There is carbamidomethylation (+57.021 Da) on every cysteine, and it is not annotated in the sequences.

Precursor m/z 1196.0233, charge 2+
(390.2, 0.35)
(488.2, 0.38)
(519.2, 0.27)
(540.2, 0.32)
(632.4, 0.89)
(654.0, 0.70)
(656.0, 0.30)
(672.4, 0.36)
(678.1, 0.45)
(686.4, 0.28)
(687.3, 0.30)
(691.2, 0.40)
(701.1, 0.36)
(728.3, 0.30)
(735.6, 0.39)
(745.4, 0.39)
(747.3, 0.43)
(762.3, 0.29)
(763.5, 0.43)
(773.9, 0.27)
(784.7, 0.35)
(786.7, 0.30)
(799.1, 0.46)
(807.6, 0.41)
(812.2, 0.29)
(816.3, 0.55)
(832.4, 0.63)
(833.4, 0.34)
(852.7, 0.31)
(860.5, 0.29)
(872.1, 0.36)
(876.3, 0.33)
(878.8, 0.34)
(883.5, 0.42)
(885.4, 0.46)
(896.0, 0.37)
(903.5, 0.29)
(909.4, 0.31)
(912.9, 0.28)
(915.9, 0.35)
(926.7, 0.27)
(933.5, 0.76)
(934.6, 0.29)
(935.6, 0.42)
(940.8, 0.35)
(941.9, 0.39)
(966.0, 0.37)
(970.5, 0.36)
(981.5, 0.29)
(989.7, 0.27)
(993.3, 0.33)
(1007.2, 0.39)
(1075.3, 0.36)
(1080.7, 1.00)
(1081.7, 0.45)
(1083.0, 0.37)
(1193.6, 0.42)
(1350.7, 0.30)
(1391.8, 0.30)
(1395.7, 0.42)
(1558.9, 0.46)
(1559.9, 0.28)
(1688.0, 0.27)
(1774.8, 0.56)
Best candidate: NDEEESEYDSIFTSLLENEK - near certain
Mods: none
Formula: C101H151N23O44
Theoretical neutral mass: 2390.0285 Da
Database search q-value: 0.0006
Peak assignments:
m/z 390.2: y3
m/z 488.2: b4
m/z 519.2: y4
m/z 632.4: y5
m/z 745.4: y6
m/z 832.4: y7
m/z 833.4: y7 M+1
m/z 933.5: y8
m/z 934.6: y8 M+1
m/z 1080.7: y9
m/z 1081.7: y9 M+1
m/z 1193.6: y10
m/z 1395.7: y12
m/z 1558.9: y13
m/z 1559.9: y13 M+1
m/z 1688.0: y14
m/z 1774.8: y15

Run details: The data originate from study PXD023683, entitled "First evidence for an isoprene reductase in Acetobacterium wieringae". Digestion enzyme: trypsin. The mass spectrometer used was Orbitrap Fusion Lumos, with HCD as the fragmentation method. Fragment masses are of low resolution, good to about 0.5 m/z.